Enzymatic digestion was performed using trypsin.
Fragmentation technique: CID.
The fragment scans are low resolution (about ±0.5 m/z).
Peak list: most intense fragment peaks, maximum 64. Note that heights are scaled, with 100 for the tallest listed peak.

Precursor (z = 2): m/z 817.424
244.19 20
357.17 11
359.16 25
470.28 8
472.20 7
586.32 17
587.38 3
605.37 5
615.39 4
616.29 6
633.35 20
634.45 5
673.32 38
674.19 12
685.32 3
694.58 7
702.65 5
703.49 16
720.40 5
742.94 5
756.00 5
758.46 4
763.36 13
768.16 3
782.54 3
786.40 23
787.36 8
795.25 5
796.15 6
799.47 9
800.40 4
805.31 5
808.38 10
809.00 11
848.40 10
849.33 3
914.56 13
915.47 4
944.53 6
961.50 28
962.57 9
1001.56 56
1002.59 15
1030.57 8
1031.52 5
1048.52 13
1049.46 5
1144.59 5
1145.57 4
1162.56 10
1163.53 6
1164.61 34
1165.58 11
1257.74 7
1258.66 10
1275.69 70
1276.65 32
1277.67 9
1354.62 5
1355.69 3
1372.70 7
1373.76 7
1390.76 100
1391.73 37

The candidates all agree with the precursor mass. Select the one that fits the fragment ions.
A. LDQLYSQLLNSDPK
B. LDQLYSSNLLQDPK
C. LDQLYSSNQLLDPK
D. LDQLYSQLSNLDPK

Candidate D: LDQLYSQLSNLDPK.

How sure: 99%
Labelled peaks:
* 1390.76 = b12
* 1275.69 = b11
* 1001.56 = y9
* 673.32 = y6
* 1391.73 = b12 isotope
* 1164.61 = y10
* 1276.65 = b11 isotope
* 961.50 = b8
* 359.16 = y3
* 786.40 = y7
* 633.35 = b5
* 244.19 = y2
* 586.32 = y5
* 703.49 = y12++
* 1002.59 = y9 isotope
* 1048.52 = b9
* 914.56 = y8
* 674.19 = y6 isotope
* 1165.58 = y10 isotope
* 357.17 = b3
* 1162.56 = b10
* 848.40 = b7
* 808.38 = precursor-H2O++
* 1258.66 = b11-NH3
* 1277.67 = y11
* 962.57 = b8 isotope
* 470.28 = b4
* 1030.57 = b9-H2O
* 787.36 = y7 isotope
* 1373.76 = b12-NH3
* 472.20 = y4
* 1257.74 = b11-H2O
* 1372.70 = b12-H2O
* 944.53 = b8-NH3
* 1163.53 = b10 isotope
* 616.29 = b5-NH3
* 720.40 = b6
* 1144.59 = b10-H2O
* 605.37 = a5
* 1049.46 = b9 isotope
* 634.45 = b5 isotope
* 615.39 = b5-H2O
* 915.47 = y8 isotope
* 587.38 = y5 isotope
* 849.33 = b7 isotope